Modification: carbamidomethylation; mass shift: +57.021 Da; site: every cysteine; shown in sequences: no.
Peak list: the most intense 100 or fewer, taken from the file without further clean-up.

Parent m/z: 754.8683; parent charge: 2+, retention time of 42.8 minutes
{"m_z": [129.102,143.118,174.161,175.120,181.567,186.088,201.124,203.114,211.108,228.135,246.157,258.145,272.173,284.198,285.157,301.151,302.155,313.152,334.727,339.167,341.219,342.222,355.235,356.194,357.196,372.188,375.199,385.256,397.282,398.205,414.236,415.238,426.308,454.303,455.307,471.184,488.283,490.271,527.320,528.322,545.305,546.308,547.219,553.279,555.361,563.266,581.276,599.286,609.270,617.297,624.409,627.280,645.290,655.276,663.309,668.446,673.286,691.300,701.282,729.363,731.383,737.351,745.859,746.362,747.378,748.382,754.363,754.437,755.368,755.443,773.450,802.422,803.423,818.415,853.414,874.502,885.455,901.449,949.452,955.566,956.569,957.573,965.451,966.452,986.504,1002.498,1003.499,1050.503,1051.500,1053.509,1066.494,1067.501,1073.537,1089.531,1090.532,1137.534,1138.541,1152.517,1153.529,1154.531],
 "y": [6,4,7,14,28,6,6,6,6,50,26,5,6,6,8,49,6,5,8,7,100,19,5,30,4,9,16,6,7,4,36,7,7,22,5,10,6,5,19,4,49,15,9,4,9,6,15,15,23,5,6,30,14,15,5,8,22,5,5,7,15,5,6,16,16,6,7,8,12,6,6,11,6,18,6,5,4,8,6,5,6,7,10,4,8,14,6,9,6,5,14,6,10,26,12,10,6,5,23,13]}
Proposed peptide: QDDEFTTK(ac)VVER (strong)
Molecular formula: C64H101N17O25
Monoisotopic mass: 1507.7155 Da
Precursor error: +4.4 ppm
Share of listed intensity explained: 4%
Bond coverage: 3 of 11
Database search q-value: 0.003
Species: Saccharomyces cerevisiae
Order not shown by the fragments: Q1-F5, T7-E11
Assigned peaks: 746.362 prec-17^2+, 175.120 y1, 745.859 prec-18^2+, 773.450 y6, 874.502 y7, 143.118 Imm-K(ac)

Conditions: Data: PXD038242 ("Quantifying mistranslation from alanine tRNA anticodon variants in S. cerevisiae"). The sample was prepared from Saccharomyces cerevisiae. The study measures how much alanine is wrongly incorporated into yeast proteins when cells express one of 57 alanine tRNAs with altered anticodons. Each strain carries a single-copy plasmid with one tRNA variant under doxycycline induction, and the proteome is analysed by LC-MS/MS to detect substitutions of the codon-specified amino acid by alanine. The proteins had been digested by trypsin. The spectra come from Orbitrap Eclipse, and fragmentation was by HCD.